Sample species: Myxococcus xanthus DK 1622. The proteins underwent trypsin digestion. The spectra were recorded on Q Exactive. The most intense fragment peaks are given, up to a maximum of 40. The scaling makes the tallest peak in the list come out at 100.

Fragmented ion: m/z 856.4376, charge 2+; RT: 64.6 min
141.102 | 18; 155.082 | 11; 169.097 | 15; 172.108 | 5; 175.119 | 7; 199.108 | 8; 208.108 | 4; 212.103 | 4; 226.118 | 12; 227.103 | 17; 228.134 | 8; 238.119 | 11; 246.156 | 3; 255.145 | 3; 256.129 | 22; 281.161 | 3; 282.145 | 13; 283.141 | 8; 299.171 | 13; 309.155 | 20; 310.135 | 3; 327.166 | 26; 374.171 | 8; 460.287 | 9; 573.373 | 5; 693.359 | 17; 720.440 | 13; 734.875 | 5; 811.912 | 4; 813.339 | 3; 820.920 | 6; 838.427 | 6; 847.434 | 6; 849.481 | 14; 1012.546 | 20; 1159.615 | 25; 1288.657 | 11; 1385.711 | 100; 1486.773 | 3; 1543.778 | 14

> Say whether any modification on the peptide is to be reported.
No.

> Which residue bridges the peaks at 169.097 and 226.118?
Measured gap 57.021 versus residue mass 57.021: a match to glycine (G).

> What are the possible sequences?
{"APGTPEFYEFITLAR": "99%"}

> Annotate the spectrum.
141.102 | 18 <a2>; 155.082 | 11 <int PG>; 169.097 | 15 <b2>; 172.108 | 5 <?>; 175.119 | 7 <y1>; 199.108 | 8 <int TP>; 208.108 | 4 <b3-H2O>; 212.103 | 4 <?>; 226.118 | 12 <b3>; 227.103 | 17 <int PE>; 228.134 | 8 <?>; 238.119 | 11 <int PGT-H2O>; 246.156 | 3 <y2>; 255.145 | 3 <?>; 256.129 | 22 <int PGT>; 281.161 | 3 <?>; 282.145 | 13 <?>; 283.141 | 8 <?>; 299.171 | 13 <a4>; 309.155 | 20 <b4-H2O>; 310.135 | 3 <?>; 327.166 | 26 <b4>; 374.171 | 8 <int PEF>; 460.287 | 9 <y4>; 573.373 | 5 <y5>; 693.359 | 17 <y11++>; 720.440 | 13 <y6>; 734.875 | 5 <y12-H2O++>; 811.912 | 4 <y14-H2O++>; 813.339 | 3 <?>; 820.920 | 6 <y14++>; 838.427 | 6 <?>; 847.434 | 6 <precursor-H2O++>; 849.481 | 14 <y7>; 1012.546 | 20 <y8>; 1159.615 | 25 <y9>; 1288.657 | 11 <y10>; 1385.711 | 100 <y11>; 1486.773 | 3 <?>; 1543.778 | 14 <y13>

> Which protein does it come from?
Lipoprotein (MXAN_7039, Q1CWS1), residues 877 to 891.

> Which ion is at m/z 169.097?
m/z 169.097 is b2: the first 2 residues (AP), charge 1+.

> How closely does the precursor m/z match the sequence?
The calculated value is m/z 856.4381, and the resulting error is -0.6 ppm.

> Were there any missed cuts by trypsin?
No missed cleavages.